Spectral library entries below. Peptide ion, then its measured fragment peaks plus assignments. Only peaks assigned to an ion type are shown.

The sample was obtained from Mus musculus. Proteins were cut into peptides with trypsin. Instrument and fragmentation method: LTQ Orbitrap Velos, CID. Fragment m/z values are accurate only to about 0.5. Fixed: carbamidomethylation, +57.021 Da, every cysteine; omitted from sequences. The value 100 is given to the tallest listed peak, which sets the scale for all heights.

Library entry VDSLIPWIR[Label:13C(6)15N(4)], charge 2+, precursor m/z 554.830
895.77[4] = y7 isotope
894.68[7] = y7
695.62[4] = y5 isotope
694.60[13] = y5
582.55[21] = y4 isotope
581.42[100] = y4
529.34[3] = b5 isotope
528.32[25] = b5
511.28[2] = b5-H2O isotope
510.32[19] = b5-H2O
484.49[3] = y3
415.37[6] = b4
398.42[1] = b4-H2O isotope
397.39[8] = b4-H2O
302.30[3] = b3
298.23[2] = y2
Certainty: 99%

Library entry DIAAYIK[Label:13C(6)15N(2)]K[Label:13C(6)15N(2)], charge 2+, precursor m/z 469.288
710.56[28] = y6 isotope
709.58[100] = y6
639.56[7] = y5 isotope
638.55[38] = y5
568.39[3] = y4 isotope
567.40[21] = y4
411.89[27] = y7(2+)
404.47[4] = y3
371.44[6] = b4
355.46[12] = y6(2+)
300.28[10] = b3
291.42[3] = y2
229.14[19] = b2
201.11[48] = a2
155.15[4] = y1
Certainty: 99%